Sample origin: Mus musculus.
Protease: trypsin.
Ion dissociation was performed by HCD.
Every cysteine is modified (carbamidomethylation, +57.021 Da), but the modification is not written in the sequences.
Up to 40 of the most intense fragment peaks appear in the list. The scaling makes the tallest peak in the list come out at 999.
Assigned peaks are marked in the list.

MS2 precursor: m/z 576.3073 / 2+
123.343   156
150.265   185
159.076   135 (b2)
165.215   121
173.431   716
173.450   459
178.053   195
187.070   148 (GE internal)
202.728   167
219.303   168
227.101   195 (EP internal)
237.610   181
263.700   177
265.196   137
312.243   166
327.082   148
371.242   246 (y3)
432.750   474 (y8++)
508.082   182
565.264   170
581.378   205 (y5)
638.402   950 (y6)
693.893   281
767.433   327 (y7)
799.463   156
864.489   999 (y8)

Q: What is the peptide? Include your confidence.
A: TGEPEGPLPVR
How sure: secure
Not ruled out: none in contention

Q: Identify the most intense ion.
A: The signal at m/z 864.489 is annotated y8: the last 8 residues (PEGPLPVR), charge 1+.

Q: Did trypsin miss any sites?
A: There are none.